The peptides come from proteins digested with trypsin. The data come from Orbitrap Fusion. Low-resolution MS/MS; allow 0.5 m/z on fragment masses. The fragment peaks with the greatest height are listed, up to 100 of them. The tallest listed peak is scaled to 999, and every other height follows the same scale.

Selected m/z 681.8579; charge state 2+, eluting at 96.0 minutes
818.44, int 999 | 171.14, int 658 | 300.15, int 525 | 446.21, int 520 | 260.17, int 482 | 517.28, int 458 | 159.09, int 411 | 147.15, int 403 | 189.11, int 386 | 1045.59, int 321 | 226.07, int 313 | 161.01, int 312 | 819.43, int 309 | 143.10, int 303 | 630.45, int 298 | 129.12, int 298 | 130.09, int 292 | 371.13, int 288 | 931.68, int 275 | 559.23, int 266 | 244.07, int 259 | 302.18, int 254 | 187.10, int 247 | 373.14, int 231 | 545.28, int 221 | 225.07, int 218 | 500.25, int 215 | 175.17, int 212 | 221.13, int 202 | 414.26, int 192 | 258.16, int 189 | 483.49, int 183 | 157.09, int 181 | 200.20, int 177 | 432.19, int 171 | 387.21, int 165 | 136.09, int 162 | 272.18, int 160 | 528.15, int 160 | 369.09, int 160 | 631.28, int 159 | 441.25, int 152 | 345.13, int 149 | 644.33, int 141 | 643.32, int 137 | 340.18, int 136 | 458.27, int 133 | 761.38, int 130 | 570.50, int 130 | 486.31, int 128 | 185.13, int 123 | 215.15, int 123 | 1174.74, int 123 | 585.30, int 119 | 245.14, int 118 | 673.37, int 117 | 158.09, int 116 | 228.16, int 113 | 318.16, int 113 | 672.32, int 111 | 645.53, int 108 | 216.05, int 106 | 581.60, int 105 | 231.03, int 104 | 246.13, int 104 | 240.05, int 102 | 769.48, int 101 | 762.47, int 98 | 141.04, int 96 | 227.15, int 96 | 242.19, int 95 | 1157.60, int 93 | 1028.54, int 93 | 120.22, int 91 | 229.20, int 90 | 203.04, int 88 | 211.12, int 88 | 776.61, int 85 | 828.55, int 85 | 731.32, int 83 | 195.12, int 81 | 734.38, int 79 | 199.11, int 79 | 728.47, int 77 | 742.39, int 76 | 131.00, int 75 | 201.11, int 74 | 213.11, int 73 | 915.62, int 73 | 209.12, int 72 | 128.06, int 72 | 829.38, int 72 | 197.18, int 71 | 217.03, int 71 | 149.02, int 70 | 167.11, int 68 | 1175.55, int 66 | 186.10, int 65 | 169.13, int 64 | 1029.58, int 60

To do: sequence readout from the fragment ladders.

With a charge of 2+, the precursor at m/z 681.8579 amounts to 1361.701 Da as a neutral molecule.

y series, reading in from the C-terminus, initial value water plus a proton (19.018):
y1 147.15: +128.13 = K/Q
y2 260.17: +113.02 = L/I
y3 446.21: +186.04 = W
y4 517.28: +71.07 = A
y5 630.45: +113.17 = L/I
y6 761.38: +130.93 = M
y7 818.44: +57.06 = G
y8 931.68: +113.24 = L/I
y9 1045.59: +113.91 = N
y10 1174.74: +129.15 = E
MH+ exceeds the last y ion by 187.97, corresponding to possibly G + M, or S + T

b ions: N-terminus first, starting mass one proton (1.007):
b2 189.11: +188.10 = possibly G + M, or S + T
b3 318.16: +129.05 = E
b4 432.19: +114.03 = N
b5 545.28: +113.09 = L/I

Partial sequence: <gap 188.10>ENLGMLAWL(K/Q). I and L are not distinguished.

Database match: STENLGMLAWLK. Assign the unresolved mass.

- ST: calculated 188.080, observed 188.10
Peptide mass: 1361.701 Da (calculated).

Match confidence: firm
Fragment assignments: 147.15 [y1+]; 260.17 [y2+]; 446.21 [y3+]; 517.28 [y4+]; 630.45 [y5+]; 761.38 [y6+]; 818.44 [y7+]; 931.68 [y8+]; 1045.59 [y9+]; 1174.74 [y10+]; 189.11 [b2+]; 318.16 [b3+]; 432.19 [b4+]; 545.28 [b5+]; 129.12 [y1-H2O+]; 242.19 [y2-H2O+]; 1028.54 [y9-NH3+]; 1157.60 [y10-NH3+]; 171.14 [b2-H2O+]; 300.15 [b3-H2O+]; 414.26 [b4-H2O+]; 528.15 [b5-NH3+]; 585.30 [b6-NH3+]; 161.01 [a2+]; 159.09 [W immonium]; 631.28 [y5+ iso1]; 819.43 [y7+ iso1]; 1029.58 [y9-NH3+ iso1]; 1175.55 [y10+ iso1]